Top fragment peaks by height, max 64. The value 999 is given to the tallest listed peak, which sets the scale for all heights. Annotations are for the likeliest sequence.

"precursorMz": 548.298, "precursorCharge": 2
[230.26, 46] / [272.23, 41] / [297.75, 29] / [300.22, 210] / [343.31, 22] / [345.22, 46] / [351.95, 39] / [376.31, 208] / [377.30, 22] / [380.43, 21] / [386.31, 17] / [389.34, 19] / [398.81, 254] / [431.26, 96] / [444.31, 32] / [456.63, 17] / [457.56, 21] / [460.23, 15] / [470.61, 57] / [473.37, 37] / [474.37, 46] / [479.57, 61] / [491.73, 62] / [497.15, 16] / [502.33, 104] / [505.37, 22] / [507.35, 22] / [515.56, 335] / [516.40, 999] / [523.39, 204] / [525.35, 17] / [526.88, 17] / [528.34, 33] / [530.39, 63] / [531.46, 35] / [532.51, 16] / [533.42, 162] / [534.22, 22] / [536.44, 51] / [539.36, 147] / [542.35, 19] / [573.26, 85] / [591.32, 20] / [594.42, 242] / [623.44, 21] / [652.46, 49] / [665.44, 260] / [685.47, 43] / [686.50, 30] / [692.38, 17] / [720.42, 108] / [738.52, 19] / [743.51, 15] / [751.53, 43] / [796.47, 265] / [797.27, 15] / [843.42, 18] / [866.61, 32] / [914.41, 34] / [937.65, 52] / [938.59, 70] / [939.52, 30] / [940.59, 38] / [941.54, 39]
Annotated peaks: 376.31 [y1 +K(+229.16)], 523.39 [y2 +M(+15.99)], 594.42 [y3 +A], 665.44 [y4 +A], 796.47 [y5 +M], 398.81 [y5^2+], 300.22 [b2 +LW], 431.26 [b3 +M], 502.33 [b4 +A], 573.26 [b5 +A], 720.42 [b6 +M(+15.99)], 505.37 [y2-H2O], 272.23 [a2], 539.36 [p-H2O^2+], 377.30 [y1 iso1]
Likeliest peptide: LWMAAM(+15.99)K(+229.16)
P(correct): 99%
Elemental formula: C47[13C]4H83N10[15N]O11S2 | Calculated mass: 1094.5819 Da

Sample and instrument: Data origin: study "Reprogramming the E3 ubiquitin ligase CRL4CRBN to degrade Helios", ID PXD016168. The origin of the sample is Homo sapiens. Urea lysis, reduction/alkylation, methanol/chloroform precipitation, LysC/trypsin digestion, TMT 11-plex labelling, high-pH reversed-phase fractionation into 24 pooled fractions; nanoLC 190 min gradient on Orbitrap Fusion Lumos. Conditions of this sample: run type: fraction series; strain: Jurkat; material: cells; health: T-cell acute lymphoblastic leukemia cell line; time: 4 hours; tmt channels: vehicle (DMSO) x3, ALV1 1 µM, ALV2 1 µM; fraction: 23. Enzyme used for proteolysis: trypsin. Peptides were fragmented with CID and the spectra were recorded on Orbitrap Fusion Lumos. Low-resolution MS/MS; allow 0.5 m/z on fragment masses.